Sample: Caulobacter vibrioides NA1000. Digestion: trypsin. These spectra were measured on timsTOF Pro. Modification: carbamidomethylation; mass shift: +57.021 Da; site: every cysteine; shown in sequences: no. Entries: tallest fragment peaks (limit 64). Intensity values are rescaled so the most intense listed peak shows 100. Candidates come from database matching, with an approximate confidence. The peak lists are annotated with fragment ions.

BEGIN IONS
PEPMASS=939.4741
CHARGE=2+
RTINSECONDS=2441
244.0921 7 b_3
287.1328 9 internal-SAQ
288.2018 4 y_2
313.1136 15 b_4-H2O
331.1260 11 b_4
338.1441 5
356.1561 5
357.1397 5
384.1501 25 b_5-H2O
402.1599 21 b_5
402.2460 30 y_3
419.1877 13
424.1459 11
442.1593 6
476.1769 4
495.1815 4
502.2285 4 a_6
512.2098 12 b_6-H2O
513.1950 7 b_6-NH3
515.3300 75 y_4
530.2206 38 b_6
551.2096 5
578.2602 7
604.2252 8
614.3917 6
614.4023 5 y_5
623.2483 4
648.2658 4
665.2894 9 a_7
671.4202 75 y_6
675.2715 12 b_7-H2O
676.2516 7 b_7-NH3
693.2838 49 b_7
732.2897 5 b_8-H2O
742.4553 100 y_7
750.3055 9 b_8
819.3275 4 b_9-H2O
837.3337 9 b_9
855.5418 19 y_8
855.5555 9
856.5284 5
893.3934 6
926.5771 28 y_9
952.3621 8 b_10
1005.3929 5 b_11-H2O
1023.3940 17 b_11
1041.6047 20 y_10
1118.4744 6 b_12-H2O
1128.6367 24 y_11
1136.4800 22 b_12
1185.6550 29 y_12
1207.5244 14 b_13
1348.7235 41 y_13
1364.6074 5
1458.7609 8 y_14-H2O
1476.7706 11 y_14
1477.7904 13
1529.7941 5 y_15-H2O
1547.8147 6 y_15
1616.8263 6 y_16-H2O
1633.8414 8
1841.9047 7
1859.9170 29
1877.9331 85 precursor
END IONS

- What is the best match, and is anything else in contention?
  * DGASAQYGSDAIAGVINLR 0.99

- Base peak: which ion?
  m/z 742.4553 represents y_7, namely the last 7 residues (AGVINLR), charge 1+.

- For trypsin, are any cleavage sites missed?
  None were missed.

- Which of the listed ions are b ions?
  b3, b4, b5, b6, b7, b8, b9, b10, b11, b12 and b13.

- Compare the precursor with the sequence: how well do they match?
  Calculated m/z 939.4712 implies an error of +3.1 ppm.